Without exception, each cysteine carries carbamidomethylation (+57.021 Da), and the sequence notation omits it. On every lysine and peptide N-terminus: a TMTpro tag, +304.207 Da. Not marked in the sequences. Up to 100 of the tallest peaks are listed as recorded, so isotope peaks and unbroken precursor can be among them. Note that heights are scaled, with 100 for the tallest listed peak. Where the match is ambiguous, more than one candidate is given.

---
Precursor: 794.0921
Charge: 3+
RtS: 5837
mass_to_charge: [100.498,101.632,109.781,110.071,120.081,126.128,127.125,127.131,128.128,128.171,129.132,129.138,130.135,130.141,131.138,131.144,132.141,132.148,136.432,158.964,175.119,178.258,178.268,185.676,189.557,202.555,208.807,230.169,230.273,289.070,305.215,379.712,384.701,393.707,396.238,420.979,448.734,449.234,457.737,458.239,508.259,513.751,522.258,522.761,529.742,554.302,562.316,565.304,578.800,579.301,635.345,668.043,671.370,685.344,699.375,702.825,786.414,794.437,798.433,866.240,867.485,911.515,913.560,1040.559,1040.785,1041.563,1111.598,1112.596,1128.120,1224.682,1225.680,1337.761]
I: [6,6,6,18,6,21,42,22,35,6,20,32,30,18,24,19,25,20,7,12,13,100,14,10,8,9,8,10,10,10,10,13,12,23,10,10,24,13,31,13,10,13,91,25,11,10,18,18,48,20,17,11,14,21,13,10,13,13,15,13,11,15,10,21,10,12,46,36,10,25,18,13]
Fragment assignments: 175.119 is y1 +R; 554.302 is y4 +HLE; 685.344 is y5 +M; 798.433 is y6 +L; 911.515 is y7 +L; 1040.559 is y8 +E; 1111.598 is y9 +A; 1224.682 is y10 +L; 1337.761 is y11 +L; 562.316 is b2 +EQ; 699.375 is b3 +H; 786.414 is b4 +S; 393.707 is b4++; 457.737 is b5++ +Q; 522.258 is b6++ +E; 578.800 is b7++ +L; 635.345 is b8++ +L; 384.701 is b4-H2O++; 448.734 is b5-H2O++; 110.071 is immonium H; 305.215 is tag ion; 126.128 is reporter ion; 127.125 is reporter ion; 127.131 is reporter ion; 128.128 is reporter ion; 129.132 is reporter ion; 129.138 is reporter ion; 130.135 is reporter ion; 130.141 is reporter ion; 131.138 is reporter ion; 131.144 is reporter ion; 132.141 is reporter ion; 132.148 is reporter ion; 449.234 is b5-H2O++ 13C; 458.239 is b5++ 13C; 522.761 is b6++ 13C; 579.301 is b7++ 13C; 1041.563 is y8 13C; 1112.596 is y9 13C; 1225.680 is y10 13C
Suggested sequence: EQHSQELLAELLMHLER
Estimated confidence: confident
Elemental formula: C97[13C]7H171N27[15N]2O32S | Calculated monoisotopic mass: 2379.2541 Da | Intensity explained: 69% | Source protein: FAST kinase domain-containing protein 4 (Tbrg4, Q91YM4) | Position in protein: 195-211 | Species: Mus musculus | Precursor neutral mass: 2379.254 Da

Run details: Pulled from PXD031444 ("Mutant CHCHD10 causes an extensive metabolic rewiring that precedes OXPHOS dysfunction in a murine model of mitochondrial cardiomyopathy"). Sample origin: Mus musculus. Conditions of this sample: material: heart. The digesting enzyme was trypsin. Tandem mass spectra were obtained on Orbitrap Fusion Lumos by means of HCD fragmentation.